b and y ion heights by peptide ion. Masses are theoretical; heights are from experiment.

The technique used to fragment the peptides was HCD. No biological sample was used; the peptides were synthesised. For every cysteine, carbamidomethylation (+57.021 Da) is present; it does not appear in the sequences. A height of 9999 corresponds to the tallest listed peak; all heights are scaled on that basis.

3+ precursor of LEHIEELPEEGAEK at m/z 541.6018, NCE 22
376.185 : 700 b(6) 2+
380.180 : 9999 y(7) 2+
404.214 : 300 y(4)
432.727 : 1700 b(7) 2+
436.722 : 300 y(8) 2+
481.253 : 300 b(8) 2+
493.277 : 100 b(4)
533.257 : 500 y(5)
545.774 : 100 b(9) 2+
622.320 : 300 b(5)
662.299 : 700 y(6)
751.362 : 3300 b(6)
759.352 : 5097 y(7)
864.446 : 3000 b(7)

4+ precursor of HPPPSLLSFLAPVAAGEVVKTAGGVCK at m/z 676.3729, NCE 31
147.113 : 306 y(1)
307.143 : 816 y(2)
371.716 : 510 b(7) 2+
415.232 : 510 b(8) 2+
463.233 : 204 y(4)
488.766 : 408 b(9) 2+
514.948 : 2245 y(16) 3+
516.257 : 306 b(5)
520.255 : 510 y(5)
545.308 : 612 b(10) 2+
580.827 : 204 b(11) 2+
591.292 : 510 y(6)
602.821 : 408 y(12) 2+
625.345 : 204 y(19) 3+
629.341 : 1632 b(6)
638.340 : 714 y(13) 2+
673.858 : 2856 y(14) 2+
692.340 : 714 y(7)
723.393 : 1122 y(15) 2+
742.425 : 1020 b(7)
771.919 : 9999 y(16) 2+
778.435 : 408 b(16) 2+
807.438 : 2959 y(17) 2+
820.435 : 714 y(8)
829.457 : 1428 b(8)
863.980 : 918 y(18) 2+
919.503 : 816 y(9)
976.525 : 2754 b(9)
981.030 : 204 y(20) 2+
1018.571 : 408 y(10)
1089.609 : 408 b(10)
1160.646 : 714 b(11)
1204.635 : 612 y(12)
1275.673 : 408 y(13)
1346.710 : 408 y(14)

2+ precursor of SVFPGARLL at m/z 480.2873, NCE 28
187.108 : 3300 b(2)
313.703 : 8900 y(6) 2+
334.176 : 700 b(3)
387.237 : 4099 y(7) 2+
472.324 : 200 y(4)
529.346 : 1999 y(5)
626.398 : 9999 y(6)
773.467 : 2199 y(7)

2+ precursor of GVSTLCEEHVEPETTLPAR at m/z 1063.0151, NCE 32
157.097 : 600 b(2)
175.119 : 900 y(1)
244.129 : 400 b(3)
343.209 : 3300 y(3)
345.177 : 300 b(4)
456.293 : 700 y(4)
458.261 : 400 b(5)
557.341 : 500 y(5)
625.330 : 800 y(11) 2+
658.388 : 1600 y(6)
689.852 : 200 y(12) 2+
747.334 : 200 b(7)
754.373 : 300 y(13) 2+
834.388 : 1300 y(14) 2+
876.377 : 400 b(8)
884.484 : 9999 y(8)
890.930 : 900 y(15) 2+
941.454 : 1100 y(16) 2+
975.959 : 300 b(18) 2+
984.970 : 1999 y(17) 2+
1013.526 : 7597 y(9)
1112.595 : 5200 y(10)
1241.547 : 3000 b(11)
1249.654 : 4399 y(11)
1378.696 : 2199 y(12)
1467.642 : 300 b(13)
1507.739 : 1600 y(13)
1667.769 : 1999 y(14)
1780.853 : 300 y(15)
1782.821 : 400 b(16)